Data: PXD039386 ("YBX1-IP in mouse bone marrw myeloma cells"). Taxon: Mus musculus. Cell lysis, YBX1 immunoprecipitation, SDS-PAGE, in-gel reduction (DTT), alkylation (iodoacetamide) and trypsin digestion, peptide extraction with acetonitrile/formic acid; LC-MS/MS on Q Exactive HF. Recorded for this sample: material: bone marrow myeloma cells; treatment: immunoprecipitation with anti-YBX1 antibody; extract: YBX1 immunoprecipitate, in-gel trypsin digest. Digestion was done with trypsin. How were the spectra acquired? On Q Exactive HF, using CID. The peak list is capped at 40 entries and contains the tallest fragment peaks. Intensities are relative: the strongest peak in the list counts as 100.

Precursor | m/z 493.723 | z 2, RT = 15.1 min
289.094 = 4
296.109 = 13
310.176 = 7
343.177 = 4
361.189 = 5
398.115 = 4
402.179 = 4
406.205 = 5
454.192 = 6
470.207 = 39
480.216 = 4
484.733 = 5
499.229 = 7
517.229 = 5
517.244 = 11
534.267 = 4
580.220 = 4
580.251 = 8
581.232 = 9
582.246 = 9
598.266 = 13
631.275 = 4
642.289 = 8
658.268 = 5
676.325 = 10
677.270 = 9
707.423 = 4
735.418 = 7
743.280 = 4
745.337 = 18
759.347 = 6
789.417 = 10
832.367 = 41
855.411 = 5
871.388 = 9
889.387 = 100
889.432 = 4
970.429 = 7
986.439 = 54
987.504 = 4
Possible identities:
* PGSFQC(cam)YK [99%]
Modified residues: carbamidomethylation on C6; Chemical formula: C44H63N11O13S; Calculated monoisotopic mass: 985.4328 Da; Bonds covered: 6 of 7; Source protein: Fibulin-2 (Fbln2, P37889); Position in protein: 777-784; Protein's organism: Mus musculus; Measured neutral mass: 985.431 Da; Termini: one end was not made by the enzyme; Residues the ladder does not order: Y7-K8
Interpreted peaks:
* 310.176 = y2+
* 470.207 = y3+
* 499.229 = b5-H2O+
* 517.244 = b5+
* 580.251 = y4-H2O+
* 598.266 = y4+
* 677.270 = b6+
* 745.337 = y5+
* 832.367 = y6+
* 889.387 = y7+
* 986.439 = precursor+